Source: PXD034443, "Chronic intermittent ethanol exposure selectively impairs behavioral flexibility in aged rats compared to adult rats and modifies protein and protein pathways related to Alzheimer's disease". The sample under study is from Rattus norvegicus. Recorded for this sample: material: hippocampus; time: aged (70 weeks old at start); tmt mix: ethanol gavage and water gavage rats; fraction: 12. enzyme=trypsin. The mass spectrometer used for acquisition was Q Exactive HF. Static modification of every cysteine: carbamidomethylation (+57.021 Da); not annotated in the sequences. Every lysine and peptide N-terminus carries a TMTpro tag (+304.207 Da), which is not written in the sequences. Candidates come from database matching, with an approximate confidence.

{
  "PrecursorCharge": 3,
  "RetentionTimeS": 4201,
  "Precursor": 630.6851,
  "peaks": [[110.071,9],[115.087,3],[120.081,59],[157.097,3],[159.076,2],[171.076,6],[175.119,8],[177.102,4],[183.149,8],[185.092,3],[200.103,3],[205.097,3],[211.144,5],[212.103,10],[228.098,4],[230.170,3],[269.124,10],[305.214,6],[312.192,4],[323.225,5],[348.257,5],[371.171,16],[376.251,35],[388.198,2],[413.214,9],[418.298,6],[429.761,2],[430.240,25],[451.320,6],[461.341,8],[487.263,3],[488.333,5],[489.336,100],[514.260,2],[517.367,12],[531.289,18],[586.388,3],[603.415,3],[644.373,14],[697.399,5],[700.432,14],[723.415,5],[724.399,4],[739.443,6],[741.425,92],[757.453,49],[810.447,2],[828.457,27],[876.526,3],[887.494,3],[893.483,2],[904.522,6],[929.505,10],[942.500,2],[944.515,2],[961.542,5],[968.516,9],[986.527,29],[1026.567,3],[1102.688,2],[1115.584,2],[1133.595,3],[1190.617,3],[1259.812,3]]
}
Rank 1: AIPNGFGTSPLTPSAR, almost certain
Modifications: only the fixed ones
Precursor error: +0.2 ppm
Share of listed intensity explained: 86%
Bonds covered: 13 of 15
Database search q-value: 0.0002
Taxon: Rattus norvegicus
Peaks accounted for: 489.336 b2 | 741.425 y7 | 120.081 imm F | 757.453 b5 | 376.251 b1 | 986.527 y10 | 828.457 y8 | 430.240 y4 | 531.289 y5 | 644.373 y6 | 700.432 b4 | 269.124 internal-PNG | 212.103 internal-PN | 929.505 y9 | 413.214 y4-17 | 968.516 y10-18 | 175.119 y1 | 461.341 a2 | 183.149 internal-IP-28 | 904.522 b6 | 305.214 cleaved tag | 739.443 b5-18 | 211.144 internal-IP | 348.257 a1 | 723.415 y7-18 | 961.542 b7 | 312.192 internal-PLT | 177.102 internal-GF-28 | 724.399 y7-17 | 586.388 b3 | 876.526 a6 | 205.097 internal-GF | 887.494 b6-17 | 1133.595 y11 | 185.092 internal-SP | 1190.617 y12 | 157.097 internal-SP-28 | 810.447 y8-18 | 159.076 internal-GT | 514.260 y5-17 | 944.515 b7-17 | 1115.584 y11-18